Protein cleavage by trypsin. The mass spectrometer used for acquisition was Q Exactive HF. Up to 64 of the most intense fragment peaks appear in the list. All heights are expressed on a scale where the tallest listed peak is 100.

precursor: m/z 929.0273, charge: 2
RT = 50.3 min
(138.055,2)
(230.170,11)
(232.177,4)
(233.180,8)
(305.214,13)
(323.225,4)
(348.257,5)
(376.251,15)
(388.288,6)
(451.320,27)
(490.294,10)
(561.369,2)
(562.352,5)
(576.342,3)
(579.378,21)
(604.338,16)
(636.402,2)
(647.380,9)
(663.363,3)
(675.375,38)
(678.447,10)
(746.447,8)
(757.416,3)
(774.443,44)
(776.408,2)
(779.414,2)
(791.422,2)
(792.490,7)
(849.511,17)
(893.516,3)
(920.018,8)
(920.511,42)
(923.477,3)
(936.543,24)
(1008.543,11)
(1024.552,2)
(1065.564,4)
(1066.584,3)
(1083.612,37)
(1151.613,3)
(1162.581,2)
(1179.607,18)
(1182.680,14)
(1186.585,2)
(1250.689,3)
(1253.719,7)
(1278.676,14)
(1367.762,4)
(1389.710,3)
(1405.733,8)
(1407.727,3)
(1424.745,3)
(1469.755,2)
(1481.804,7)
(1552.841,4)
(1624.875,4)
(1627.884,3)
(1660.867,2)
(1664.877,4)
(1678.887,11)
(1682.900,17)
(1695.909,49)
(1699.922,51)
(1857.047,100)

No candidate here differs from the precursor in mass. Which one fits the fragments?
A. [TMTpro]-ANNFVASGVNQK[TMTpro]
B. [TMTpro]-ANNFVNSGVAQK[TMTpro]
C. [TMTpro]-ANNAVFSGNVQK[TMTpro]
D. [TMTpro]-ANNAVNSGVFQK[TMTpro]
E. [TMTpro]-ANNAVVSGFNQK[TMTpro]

Answer C: [TMTpro]-ANNAVFSGNVQK[TMTpro].

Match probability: 99%
Annotated peaks: 305.214 is whole tag, 348.257 is a1, 376.251 is b1, 451.320 is y1, 490.294 is b2, 561.369 is y2-18, 562.352 is y2-17, 576.342 is a3, 579.378 is y2, 604.338 is b3, 647.380 is a4, 675.375 is b4, 678.447 is y3, 746.447 is a5, 757.416 is b5-17, 774.443 is b5, 792.490 is y4, 849.511 is y5, 920.018 is precursor-18(2+), 920.511 is precursor-17(2+), 936.543 is y6, 1008.543 is b7, 1065.564 is b8, 1066.584 is y7-17, 1083.612 is y7, 1151.613 is a9, 1162.581 is b9-17, 1179.607 is b9, 1182.680 is y8, 1250.689 is a10, 1253.719 is y9, 1278.676 is b10, 1367.762 is y10, 1389.710 is b11-17, 1481.804 is y11, 1857.047 is precursor